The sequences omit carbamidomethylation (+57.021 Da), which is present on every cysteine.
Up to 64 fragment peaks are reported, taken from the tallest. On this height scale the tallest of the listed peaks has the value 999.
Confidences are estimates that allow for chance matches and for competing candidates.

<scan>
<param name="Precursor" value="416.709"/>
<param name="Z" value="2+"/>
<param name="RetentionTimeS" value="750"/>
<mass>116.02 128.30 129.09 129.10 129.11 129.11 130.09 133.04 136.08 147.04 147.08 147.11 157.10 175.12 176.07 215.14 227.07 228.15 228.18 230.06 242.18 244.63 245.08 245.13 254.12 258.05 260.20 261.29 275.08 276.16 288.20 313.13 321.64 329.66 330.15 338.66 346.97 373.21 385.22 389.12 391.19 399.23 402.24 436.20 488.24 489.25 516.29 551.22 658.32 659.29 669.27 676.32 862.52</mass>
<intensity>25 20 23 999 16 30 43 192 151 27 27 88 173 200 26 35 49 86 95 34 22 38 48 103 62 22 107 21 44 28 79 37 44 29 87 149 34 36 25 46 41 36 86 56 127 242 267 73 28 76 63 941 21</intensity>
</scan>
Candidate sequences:
1. GVCNNLR 99%
Modified residues: only the fixed ones | Calculated mass: 831.4021 Da | Intensity explained: 62% | Cleavages seen: 5 of 6 | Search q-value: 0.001 | Measured neutral mass: 831.403 Da | Order not shown by the fragments: G1-V2
Fragment ions:
m/z 129.10: a2
m/z 129.11: imm. R
m/z 133.04: imm. C(cam)
m/z 157.10: b2
m/z 175.12: y1
m/z 275.08: internal CN
m/z 288.20: y2
m/z 330.15: y5-NH3^2+
m/z 338.66: y5^2+
m/z 385.22: y3-NH3
m/z 389.12: internal CNN
m/z 402.24: y3
m/z 516.29: y4
m/z 659.29: y5-NH3
m/z 676.32: y5

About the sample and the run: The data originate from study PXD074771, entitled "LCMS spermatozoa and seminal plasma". Derived from Equus caballus. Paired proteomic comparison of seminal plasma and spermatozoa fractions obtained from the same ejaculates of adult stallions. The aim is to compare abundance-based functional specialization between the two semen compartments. Sample details: material: spermatozoa (semen pellet). Peptides were produced with trypsin as the protease. The fragmentation method was HCD, and the measurements were made on Q Exactive HF.